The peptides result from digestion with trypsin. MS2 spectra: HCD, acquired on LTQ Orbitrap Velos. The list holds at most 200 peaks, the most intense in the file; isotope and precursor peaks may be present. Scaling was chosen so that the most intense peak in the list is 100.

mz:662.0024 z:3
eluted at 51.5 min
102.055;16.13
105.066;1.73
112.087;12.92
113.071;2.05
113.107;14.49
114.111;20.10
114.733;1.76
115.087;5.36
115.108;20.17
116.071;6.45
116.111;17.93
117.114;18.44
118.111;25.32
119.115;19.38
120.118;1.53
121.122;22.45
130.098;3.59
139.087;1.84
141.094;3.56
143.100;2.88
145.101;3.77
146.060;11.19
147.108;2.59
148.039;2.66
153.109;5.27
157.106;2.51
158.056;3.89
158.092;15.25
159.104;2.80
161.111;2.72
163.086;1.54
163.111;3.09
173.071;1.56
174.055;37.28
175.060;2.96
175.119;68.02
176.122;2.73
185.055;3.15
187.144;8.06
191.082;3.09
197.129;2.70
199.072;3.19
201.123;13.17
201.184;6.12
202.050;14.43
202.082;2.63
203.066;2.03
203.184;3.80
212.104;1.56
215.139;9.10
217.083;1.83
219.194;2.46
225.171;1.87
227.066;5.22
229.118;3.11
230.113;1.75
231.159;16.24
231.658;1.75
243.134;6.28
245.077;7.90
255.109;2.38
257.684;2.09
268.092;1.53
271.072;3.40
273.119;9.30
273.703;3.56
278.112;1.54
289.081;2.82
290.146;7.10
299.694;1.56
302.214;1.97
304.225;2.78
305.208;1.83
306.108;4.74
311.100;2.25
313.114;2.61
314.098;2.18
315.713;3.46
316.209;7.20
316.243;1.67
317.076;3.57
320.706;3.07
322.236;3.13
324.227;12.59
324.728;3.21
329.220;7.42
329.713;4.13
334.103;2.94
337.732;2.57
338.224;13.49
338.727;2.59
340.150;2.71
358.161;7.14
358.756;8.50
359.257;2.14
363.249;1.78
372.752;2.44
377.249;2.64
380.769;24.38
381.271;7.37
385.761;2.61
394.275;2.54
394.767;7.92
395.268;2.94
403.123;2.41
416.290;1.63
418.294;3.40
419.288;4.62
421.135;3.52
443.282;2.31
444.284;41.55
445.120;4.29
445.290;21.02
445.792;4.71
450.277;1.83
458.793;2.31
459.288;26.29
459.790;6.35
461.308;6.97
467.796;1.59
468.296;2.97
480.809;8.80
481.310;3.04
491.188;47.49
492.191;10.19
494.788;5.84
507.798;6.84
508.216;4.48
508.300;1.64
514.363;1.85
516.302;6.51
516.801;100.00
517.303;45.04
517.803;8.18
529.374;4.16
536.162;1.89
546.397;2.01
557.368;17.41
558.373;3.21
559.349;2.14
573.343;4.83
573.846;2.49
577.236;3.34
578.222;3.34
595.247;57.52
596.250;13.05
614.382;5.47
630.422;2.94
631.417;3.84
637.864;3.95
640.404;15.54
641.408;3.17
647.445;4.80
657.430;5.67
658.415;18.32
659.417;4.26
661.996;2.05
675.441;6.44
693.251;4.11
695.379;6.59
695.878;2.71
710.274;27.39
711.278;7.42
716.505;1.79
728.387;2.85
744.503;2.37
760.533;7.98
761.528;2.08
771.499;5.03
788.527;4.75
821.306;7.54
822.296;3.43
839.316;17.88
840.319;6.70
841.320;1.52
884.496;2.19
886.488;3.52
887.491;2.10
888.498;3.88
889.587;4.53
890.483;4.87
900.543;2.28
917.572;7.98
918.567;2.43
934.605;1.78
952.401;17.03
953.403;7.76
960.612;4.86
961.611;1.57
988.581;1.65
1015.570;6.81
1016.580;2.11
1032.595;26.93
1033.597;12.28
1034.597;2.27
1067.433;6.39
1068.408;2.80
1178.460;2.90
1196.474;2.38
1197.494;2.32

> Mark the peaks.
175.119  y(1) +R
290.146  y(2) +D
508.216  y(3) +W[Dioxidation]
595.247  y(4) +S
710.274  y(5) +D
839.316  y(6) +E
952.401  y(7) +L
1067.433  y(8) +D
1196.474  y(9) +E
461.308  b(1) +[iTRAQ8plex]-R
231.159  b(1)^2+
675.441  b(3) +LT
338.224  b(3)^2+
788.527  b(4) +L
394.767  b(4)^2+
917.572  b(5) +E
459.288  b(5)^2+
1032.595  b(6) +D
516.801  b(6)^2+
573.343  b(7)^2+ +L
637.864  b(8)^2+ +E
695.379  b(9)^2+ +D
157.106  y(1)-H2O
158.092  y(1)-NH3
273.119  y(2)-NH3
491.188  y(3)-NH3
577.236  y(4)-H2O
578.222  y(4)-NH3
693.251  y(5)-NH3
821.306  y(6)-H2O
822.296  y(6)-NH3
1178.460  y(9)-H2O
557.368  b(2)-NH3
657.430  b(3)-H2O
658.415  b(3)-NH3
329.220  b(3)-H2O^2+
329.713  b(3)-NH3^2+
771.499  b(4)-NH3
385.761  b(4)-H2O^2+
900.543  b(5)-NH3
450.277  b(5)-H2O^2+
1015.570  b(6)-NH3
507.798  b(6)-H2O^2+
546.397  a(2)
647.445  a(3)
760.533  a(4)
889.587  a(5)
661.996  precursor^3+
185.055  internal DS-H2O
187.144  internal LT-CO
197.129  internal LT-H2O
201.123  internal DL-CO
203.066  internal DS
215.139  internal LT
217.083  internal ED-CO
227.066  internal ED-H2O
229.118  internal DL
243.134  internal LE
245.077  internal ED
278.112  internal SW[Dioxidation]-CO
306.108  internal SW[Dioxidation]
334.103  internal W[Dioxidation]D
340.150  internal LED-H2O
358.161  internal LED
403.123  internal DSW[Dioxidation]-H2O
421.135  internal DSW[Dioxidation]
536.162  internal DSW[Dioxidation]D
102.055  immonium E
112.087  immonium R-NH3
305.208  intact tag
113.107  reporter ion
114.111  reporter ion
115.108  reporter ion
116.111  reporter ion
117.114  reporter ion
118.111  reporter ion
119.115  reporter ion
120.118  reporter ion
121.122  reporter ion
176.122  y(1) M+1
231.658  b(1)^2+ M+1
338.727  b(3)^2+ M+1
395.268  b(4)^2+ M+1
459.790  b(5)^2+ M+1
492.191  y(3)-NH3 M+1
508.300  b(6)-H2O^2+ M+1
517.303  b(6)^2+ M+1
517.803  b(6)^2+ M+2
558.373  b(2)-NH3 M+1
573.846  b(7)^2+ M+1
596.250  y(4) M+1
659.417  b(3)-NH3 M+1
695.878  b(9)^2+ M+1
711.278  y(5) M+1
761.528  a(4) M+1
840.319  y(6) M+1
841.320  y(6) M+2
918.567  b(5) M+1
953.403  y(7) M+1
1016.580  b(6)-NH3 M+1
1033.597  b(6) M+1
1034.597  b(6) M+2
1197.494  y(9) M+1

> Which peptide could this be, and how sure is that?
[iTRAQ8plex]-RLTLEDLEDSW[Dioxidation]DR
Posterior probability: 0.90

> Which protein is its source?
Pre-mRNA-processing-splicing factor 8 (Prpf8, G3V6H2, Rattus norvegicus), residues 1402 to 1414.